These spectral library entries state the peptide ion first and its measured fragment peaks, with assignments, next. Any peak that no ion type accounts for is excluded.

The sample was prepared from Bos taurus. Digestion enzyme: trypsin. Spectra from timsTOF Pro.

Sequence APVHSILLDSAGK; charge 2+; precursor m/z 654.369
405.227=33 b4+, 477.231=19 y5+
520.792=48 y10++, 570.319=18 y11++
590.318=12 y6+, 703.401=12 y7+
816.484=12 y8+, 903.515=51 y9+
1040.570=12 y10+, 1236.697=55 y12+
1307.732=999 p+
Confidence: 99%

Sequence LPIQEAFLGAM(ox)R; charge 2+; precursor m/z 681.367
324.228=89 b3+, 339.201=80 internal PIQ
450.214=402 y4+, 452.289=304 b4+
519.755=57 y9++, 553.333=53 a5+
563.295=302 y5+, 576.297=73 y10++
581.330=175 b5+, 624.823=999 y11++
652.363=241 b6+, 672.364=136 p-H2O++
672.859=349 p-NH3++, 710.368=597 y6+
717.400=220 y7-CH4SO+, 781.404=255 y7+
799.434=152 b7+, 910.442=454 y8+
974.510=136 y9-CH4SO+, 1021.468=128 y9-NH3+
1038.502=278 y9+
Confidence: 99%

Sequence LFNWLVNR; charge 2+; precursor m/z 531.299
233.165=55 a2+, 261.161=37 b2+
262.121=25 internal FN, 289.161=64 y2+
344.204=27 y5++, 375.203=120 b3+
388.230=262 y3+, 501.315=432 y4+
687.391=395 y5+, 784.410=55 y6-NH3+
801.437=999 y6+, 931.478=60 y7-NH3+
948.507=233 y7+
Confidence: 99%